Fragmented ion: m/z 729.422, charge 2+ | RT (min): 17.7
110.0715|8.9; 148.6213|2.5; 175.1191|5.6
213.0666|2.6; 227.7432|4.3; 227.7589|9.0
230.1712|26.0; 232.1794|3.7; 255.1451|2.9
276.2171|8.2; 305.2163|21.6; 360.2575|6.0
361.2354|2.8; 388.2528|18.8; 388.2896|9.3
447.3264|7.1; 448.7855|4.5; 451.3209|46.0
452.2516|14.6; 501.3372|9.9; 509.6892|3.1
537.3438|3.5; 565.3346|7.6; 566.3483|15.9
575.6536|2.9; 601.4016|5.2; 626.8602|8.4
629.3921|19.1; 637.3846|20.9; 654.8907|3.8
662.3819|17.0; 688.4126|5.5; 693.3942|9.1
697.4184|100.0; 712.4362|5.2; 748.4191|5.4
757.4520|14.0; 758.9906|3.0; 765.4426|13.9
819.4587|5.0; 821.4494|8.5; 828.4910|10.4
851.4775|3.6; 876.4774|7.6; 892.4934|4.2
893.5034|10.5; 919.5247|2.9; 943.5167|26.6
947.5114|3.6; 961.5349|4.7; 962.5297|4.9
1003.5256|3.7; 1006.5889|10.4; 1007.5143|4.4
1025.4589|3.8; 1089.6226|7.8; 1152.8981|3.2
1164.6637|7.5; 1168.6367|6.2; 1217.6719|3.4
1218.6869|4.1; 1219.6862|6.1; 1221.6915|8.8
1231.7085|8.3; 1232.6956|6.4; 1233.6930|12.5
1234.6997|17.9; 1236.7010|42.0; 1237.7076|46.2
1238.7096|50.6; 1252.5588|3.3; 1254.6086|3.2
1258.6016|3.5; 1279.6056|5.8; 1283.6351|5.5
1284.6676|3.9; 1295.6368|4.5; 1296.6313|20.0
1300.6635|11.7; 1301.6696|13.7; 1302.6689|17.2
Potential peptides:
* [+304.2071]-M[+15.9949]LQQADK[+304.2071]: 0.99
Mods: a TMTpro tag on the N-terminus, oxidation on M1 and a TMTpro tag on K7
Chemical formula: C50[13C]14H110N12[15N]4O19S
Theoretical neutral mass: 1456.8205 Da
Share of listed intensity explained: 42%
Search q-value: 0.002
Organism: Homo sapiens
Neutral mass: 1456.829 Da
Peptide ends: one end was not made by the enzyme
Order not shown by the fragments: none
Fragment matches: y1 451.32; y2 566.35; y3 637.38; y4 765.44; y5 893.50; y6 1006.59; b1 452.25; b2 565.33; b3 693.39; b4 821.45; b5 892.49; b6 1007.51; y4-NH3 748.42; y5-NH3 876.48; b2-CH4SO 501.34; b3-CH4SO 629.39; b4-CH4SO 757.45; b5-CH4SO 828.49; b6-CH4SO 943.52; a2 537.34; parent-CH4SO²⁺ 697.42; whole tag 305.22

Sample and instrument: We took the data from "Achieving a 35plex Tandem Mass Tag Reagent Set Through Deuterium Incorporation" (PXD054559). The analysed material came from Homo sapiens. The sample: material: cells. Cleavage enzyme: trypsin. The spectra were recorded with HCD fragmentation.